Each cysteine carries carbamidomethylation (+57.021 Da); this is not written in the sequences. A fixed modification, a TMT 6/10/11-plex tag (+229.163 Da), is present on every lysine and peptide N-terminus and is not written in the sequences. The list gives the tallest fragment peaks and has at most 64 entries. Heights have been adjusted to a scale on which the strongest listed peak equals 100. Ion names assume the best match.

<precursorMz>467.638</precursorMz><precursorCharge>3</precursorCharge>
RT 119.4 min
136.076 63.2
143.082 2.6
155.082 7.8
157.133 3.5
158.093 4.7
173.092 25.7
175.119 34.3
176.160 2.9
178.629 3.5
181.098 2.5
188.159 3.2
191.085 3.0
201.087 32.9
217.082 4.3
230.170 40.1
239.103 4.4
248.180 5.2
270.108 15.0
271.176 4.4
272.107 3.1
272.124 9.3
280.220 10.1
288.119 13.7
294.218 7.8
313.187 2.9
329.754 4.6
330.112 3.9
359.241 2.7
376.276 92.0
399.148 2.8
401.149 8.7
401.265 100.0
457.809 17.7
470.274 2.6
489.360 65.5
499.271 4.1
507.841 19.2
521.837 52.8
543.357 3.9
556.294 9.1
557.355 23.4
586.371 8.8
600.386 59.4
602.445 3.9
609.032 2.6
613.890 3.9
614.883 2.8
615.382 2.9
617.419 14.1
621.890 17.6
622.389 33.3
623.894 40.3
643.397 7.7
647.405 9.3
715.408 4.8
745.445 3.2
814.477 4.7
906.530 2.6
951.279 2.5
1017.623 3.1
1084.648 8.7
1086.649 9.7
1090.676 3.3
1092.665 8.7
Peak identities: 175.119 (y1), 359.241 (y3), 600.386 (y5), 715.408 (y6), 814.477 (y7), 294.218 (b1(2+)), 401.265 (b3(2+)), 457.809 (b4(2+)), 521.837 (b5(2+)), 557.355 (b6(2+)), 158.093 (y1-NH3), 271.176 (y2-NH3), 470.274 (y4-NH3), 313.187 (int IQA), 230.170 (cleaved tag)
Best hit: KVDIQALR
Confidence in the match: 0.99
Mods: only the fixed ones
Bond coverage: 7 of 7
Neutral mass: 1399.892 Da
Residues whose order the peaks leave open: none

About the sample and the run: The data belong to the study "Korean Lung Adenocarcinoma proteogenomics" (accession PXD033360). Organism of origin: Homo sapiens. Sample details: material: lung tissue; clinical group: never-smoker lung adenocarcinoma without EGFR or ALK alteration; extract: tryptic peptides, high-pH reversed-phase fraction, global proteome; fraction: 18. Cleaved with trypsin. Fragmentation was carried out by HCD, with Q Exactive as the instrument.